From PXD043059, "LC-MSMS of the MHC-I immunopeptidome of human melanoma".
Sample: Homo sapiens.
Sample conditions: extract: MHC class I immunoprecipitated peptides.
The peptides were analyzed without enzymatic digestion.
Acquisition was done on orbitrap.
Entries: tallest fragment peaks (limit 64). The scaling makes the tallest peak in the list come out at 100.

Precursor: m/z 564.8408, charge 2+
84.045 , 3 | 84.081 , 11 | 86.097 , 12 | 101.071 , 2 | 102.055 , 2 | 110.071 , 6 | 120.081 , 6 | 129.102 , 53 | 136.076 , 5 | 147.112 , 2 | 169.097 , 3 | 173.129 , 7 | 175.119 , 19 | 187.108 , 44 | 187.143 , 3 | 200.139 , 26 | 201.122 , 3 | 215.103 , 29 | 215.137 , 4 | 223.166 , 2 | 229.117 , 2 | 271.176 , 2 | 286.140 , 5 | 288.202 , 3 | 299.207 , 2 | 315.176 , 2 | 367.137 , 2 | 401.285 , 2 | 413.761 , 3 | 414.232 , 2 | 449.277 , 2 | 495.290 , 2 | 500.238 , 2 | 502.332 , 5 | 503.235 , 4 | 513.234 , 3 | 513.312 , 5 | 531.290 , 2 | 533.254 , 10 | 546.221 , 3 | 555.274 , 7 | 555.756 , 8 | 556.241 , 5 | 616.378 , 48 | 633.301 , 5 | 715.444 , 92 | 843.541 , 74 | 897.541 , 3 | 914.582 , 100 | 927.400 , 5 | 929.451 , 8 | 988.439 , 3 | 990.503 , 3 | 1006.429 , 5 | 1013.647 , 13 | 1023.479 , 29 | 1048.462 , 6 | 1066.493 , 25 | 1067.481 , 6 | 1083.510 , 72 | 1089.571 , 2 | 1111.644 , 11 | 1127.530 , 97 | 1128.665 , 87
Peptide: DVAKVNTLIR
Match confidence: very strong, 99%
PTMs: none | Theoretical neutral mass: 1127.6663 Da | Precursor error: +0.7 ppm | Matched intensity: 50% | Cleavages seen: 9 of 9 | Source protein: Large ribosomal subunit protein uL23 (RPL23A, P62750) | Location: 120-129 | Observed mass: 1127.667 Da | Residues the ladder does not order: none
Matched peaks: 175.119 y1, 288.202 y2, 401.285 y3, 502.332 y4, 616.378 y5, 715.444 y6, 843.541 y7, 914.582 y8, 1013.647 y9, 215.103 b2, 286.140 b3, 414.232 b4, 513.312 b5, 271.176 y2-17, 413.761 y7-17^2, 897.541 y8-17, 449.277 y8-17^2, 495.290 b5-18, 187.108 a2, 187.143 int(TL-28), 200.139 int(AK), 215.137 int(TL), 299.207 int(VAK), 84.081 Imm-K-17, 86.097 Imm-L/I